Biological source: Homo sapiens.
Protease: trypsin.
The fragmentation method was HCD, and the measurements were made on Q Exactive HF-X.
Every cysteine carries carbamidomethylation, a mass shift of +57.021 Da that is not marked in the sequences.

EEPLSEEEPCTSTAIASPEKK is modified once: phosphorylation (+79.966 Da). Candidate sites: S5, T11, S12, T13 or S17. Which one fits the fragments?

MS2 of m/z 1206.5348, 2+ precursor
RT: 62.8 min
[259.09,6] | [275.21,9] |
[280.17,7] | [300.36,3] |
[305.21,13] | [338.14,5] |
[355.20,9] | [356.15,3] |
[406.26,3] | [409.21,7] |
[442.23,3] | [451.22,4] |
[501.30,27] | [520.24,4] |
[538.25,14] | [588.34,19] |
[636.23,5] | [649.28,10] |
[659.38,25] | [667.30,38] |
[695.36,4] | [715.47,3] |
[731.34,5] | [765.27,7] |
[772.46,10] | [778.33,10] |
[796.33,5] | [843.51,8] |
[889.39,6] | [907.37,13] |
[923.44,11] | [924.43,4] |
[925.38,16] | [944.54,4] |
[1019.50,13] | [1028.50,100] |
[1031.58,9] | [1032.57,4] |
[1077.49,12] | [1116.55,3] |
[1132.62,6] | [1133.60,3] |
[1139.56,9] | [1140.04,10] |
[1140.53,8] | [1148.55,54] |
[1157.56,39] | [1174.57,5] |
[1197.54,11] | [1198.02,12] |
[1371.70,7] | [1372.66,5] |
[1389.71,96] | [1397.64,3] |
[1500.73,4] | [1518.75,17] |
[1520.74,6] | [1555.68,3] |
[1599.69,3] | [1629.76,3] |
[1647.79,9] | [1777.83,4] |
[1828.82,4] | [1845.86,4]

When tested against y13 at 1389.71, y14 at 1518.75 and y15 at 1647.79, the placement at S5 holds and the placement at T11 does not. Take y13 at 1389.71, y14 at 1518.75 and y15 at 1647.79: this evidence fits S5 and not S12. Localization to S5 is in line with y13 at 1389.71, y14 at 1518.75 and y15 at 1647.79; localization to T13 is not. Site: S5. Peptide: EEPLS[+79.9663]EEEPCTSTAIASPEKK.

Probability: 99%
Matched peaks: 259.09 is b2, 275.21 is y2, 338.14 is b3-H2O, 355.20 is internal-PEK, 356.15 is b3, 442.23 is internal-SPEK, 451.22 is b4-H2O, 501.30 is y4, 538.25 is b5-H3PO4, 588.34 is y5, 636.23 is b5, 659.38 is y6, 667.30 is b6-H3PO4, 695.36 is y13++, 765.27 is b6, 772.46 is y7, 796.33 is b7-H3PO4, 923.44 is y17-H3PO4++, 925.38 is b8-H3PO4, 944.54 is y9, 1028.50 is y19-H3PO4++, 1031.58 is y10, 1077.49 is y19++, 1132.62 is y11, 1198.02 is precursor-NH3++, 1371.70 is y13-H2O, 1389.71 is y13, 1500.73 is y14-H2O, 1518.75 is y14, 1647.79 is y15, 1845.86 is y17-H3PO4